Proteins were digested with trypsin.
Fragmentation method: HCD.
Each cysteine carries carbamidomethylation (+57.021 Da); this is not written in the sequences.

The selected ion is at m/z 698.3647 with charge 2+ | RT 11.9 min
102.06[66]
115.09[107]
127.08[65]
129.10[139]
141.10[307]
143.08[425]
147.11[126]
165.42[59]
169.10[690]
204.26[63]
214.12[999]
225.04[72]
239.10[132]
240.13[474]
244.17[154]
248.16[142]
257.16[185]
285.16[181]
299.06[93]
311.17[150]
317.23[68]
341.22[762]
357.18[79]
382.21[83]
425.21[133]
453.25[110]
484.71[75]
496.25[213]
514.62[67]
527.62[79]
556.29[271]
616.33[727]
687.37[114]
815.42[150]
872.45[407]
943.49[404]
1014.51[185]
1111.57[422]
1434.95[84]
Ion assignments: [(214.12, "b3+"), (616.33, "y6+"), (169.10, "internal AP"), (240.13, "internal AAP"), (143.08, "b2+"), (1111.57, "y13+"), (872.45, "y10+"), (943.49, "y11+"), (141.10, "internal AP-CO"), (556.29, "y13++"), (257.16, "a4+"), (1014.51, "y12+"), (285.16, "b4+"), (815.42, "y9+"), (311.17, "internal AAAP"), (248.16, "y2+"), (129.10, "y1-H2O+"), (425.21, "internal PAAGGA"), (147.11, "y1+"), (687.37, "y7+"), (453.25, "b6+"), (115.09, "a2+"), (382.21, "b5+"), (102.06, "imm. E")]
Interpretation: AAAAPAAGGAAPAAETK
Estimated confidence: 99%
Mods: none
Chemical formula: C59H98N18O21
Calculated monoisotopic mass: 1394.7154 Da
Mass error: -0.4 ppm
Share of listed intensity explained: 77%
Bonds covered: 11 of 16
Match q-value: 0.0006
Cleavage: one end was not made by the enzyme